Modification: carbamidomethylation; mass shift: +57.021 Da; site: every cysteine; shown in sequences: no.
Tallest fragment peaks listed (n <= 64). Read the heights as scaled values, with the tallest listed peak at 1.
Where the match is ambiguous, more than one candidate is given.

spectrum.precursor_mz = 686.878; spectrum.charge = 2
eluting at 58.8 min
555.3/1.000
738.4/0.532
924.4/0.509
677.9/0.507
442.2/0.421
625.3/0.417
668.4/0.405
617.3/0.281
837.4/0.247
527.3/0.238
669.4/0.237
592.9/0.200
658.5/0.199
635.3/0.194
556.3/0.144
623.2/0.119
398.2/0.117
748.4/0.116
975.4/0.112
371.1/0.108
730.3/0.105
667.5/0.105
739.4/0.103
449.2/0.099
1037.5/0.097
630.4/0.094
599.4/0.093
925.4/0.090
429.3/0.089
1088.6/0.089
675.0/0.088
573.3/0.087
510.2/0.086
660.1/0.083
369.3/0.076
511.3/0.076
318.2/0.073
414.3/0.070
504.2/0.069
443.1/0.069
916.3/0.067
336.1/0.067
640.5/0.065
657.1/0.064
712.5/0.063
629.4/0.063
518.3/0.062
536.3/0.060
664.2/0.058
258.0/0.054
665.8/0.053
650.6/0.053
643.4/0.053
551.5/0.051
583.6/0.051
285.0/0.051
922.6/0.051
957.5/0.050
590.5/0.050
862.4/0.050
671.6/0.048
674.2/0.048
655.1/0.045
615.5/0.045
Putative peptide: STFLSVINLLEH
Reliability: 99%
Next best: none in contention
PTMs: none
Formula: C63H101N15O19
Monoisotopic mass: 1371.7398 Da
Precursor neutral mass: 1371.741 Da
Peptide ends: one end was not made by the enzyme
Order not fixed by the main ion series: E11-H12
Fragment ions:
555.3/1.000 n/a
738.4/0.532 y6
924.4/0.509 y8
677.9/0.507 precursor-H2O++
442.2/0.421 n/a
625.3/0.417 y5
668.4/0.405 n/a
617.3/0.281 b6-H2O
837.4/0.247 y7
527.3/0.238 n/a
669.4/0.237 n/a
592.9/0.200 y10++
658.5/0.199 n/a
635.3/0.194 b6
556.3/0.144 n/a
623.2/0.119 n/a
398.2/0.117 y3
748.4/0.116 b7
975.4/0.112 b9
371.1/0.108 n/a
730.3/0.105 b7-H2O
667.5/0.105 n/a
739.4/0.103 y6 isotope
449.2/0.099 b4
1037.5/0.097 y9
630.4/0.094 n/a
599.4/0.093 n/a
925.4/0.090 y8 isotope
429.3/0.089 n/a
1088.6/0.089 b10
675.0/0.088 n/a
573.3/0.087 n/a
510.2/0.086 y9-H2O++
660.1/0.083 n/a
369.3/0.076 n/a
511.3/0.076 y4
318.2/0.073 b3-H2O
414.3/0.070 n/a
504.2/0.069 n/a
443.1/0.069 n/a
916.3/0.067 n/a
336.1/0.067 b3
640.5/0.065 n/a
657.1/0.064 n/a
712.5/0.063 n/a
629.4/0.063 n/a
518.3/0.062 b5-H2O
536.3/0.060 b5
664.2/0.058 n/a
258.0/0.054 n/a
665.8/0.053 n/a
650.6/0.053 n/a
643.4/0.053 y11++
551.5/0.051 n/a
583.6/0.051 n/a
285.0/0.051 y2
922.6/0.051 n/a
957.5/0.050 b9-H2O
590.5/0.050 n/a
862.4/0.050 b8
671.6/0.048 n/a
674.2/0.048 n/a
655.1/0.045 n/a
615.5/0.045 n/a

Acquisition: Conditions of this sample: run type: standard; material: synthetic tryptic peptide pool. The mass spectrometer used was Orbitrap Fusion ETD, with CID as the fragmentation method. Fragment masses are of low resolution, good to about 0.5 m/z. The peptides are synthetic standards.